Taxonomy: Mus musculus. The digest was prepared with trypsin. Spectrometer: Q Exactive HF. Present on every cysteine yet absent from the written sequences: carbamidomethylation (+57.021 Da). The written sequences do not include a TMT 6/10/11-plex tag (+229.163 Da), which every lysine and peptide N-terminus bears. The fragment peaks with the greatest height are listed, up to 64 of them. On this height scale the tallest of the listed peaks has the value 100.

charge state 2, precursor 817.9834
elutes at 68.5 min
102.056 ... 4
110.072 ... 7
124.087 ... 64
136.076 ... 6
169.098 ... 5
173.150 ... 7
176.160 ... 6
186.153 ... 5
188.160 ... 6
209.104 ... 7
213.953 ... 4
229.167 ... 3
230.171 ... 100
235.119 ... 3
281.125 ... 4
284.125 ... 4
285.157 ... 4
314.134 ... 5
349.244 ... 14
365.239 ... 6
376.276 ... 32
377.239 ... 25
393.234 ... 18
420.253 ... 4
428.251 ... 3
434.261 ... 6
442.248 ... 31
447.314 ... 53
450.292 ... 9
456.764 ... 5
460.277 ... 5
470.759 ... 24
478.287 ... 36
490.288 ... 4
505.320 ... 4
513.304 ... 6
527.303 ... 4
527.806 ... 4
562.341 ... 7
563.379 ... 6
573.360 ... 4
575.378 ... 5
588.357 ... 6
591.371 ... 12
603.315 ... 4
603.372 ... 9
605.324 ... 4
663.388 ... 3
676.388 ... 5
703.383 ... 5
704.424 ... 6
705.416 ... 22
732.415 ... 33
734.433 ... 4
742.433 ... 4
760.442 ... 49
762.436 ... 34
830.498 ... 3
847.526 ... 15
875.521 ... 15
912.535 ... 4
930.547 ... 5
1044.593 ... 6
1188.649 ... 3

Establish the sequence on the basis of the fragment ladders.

The precursor at m/z 817.9834 with charge 2+ has a neutral mass of 1633.952 Da.

The y-ion series, read from the C-terminus, with a start of 19.018 (water plus a proton):
y1 376.276: +357.258 = K(+229.16)
y2 447.314: +71.038 = A
y3 562.341: +115.027 = D
y4 663.388: +101.047 = T
y5 760.442: +97.054 = P
y7 930.547: +170.105 = perhaps A + V, or G + L/I (order unknown)
y8 1044.593: +114.046 = N
From the final y ion to the full peptide (MH+): 590.37 = a gap that this step does not resolve

b fragments, read from the N-terminus, starting with one proton (1.007):
b1 377.239: +376.232 = F with the terminal +229.16
b2 478.287: +101.048 = T
b3 591.371: +113.084 = L/I
b4 705.416: +114.045 = N
b5 762.436: +57.020 = G
b6 875.521: +113.085 = L/I
b? 1188.649: +313.128 = a gap that this step does not resolve
Step from the final b ion to the whole peptide (MH+ - H2O): 428.30 = perhaps A + K(+229.16) (order unknown)

Answer: the peptide is FTINGLPTDAK, with calculated mass 1633.945 Da. The steps do not tell L from I, so the letters chosen there are not shown by the ladders.

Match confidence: 99%
Fragment ions:
230.171 intact tag
285.157 int. ING
314.134 int. PTD
349.244 a1
376.276 y1
377.239 b1
447.314 y2
450.292 a2
460.277 b2-H2O
478.287 b2
562.341 y3
563.379 a3
573.360 b3-H2O
591.371 b3
663.388 y4
705.416 b4
742.433 y5-H2O
760.442 y5
762.436 b5
847.526 a6
875.521 b6
912.535 y7-H2O
930.547 y7
1044.593 y8
1188.649 b9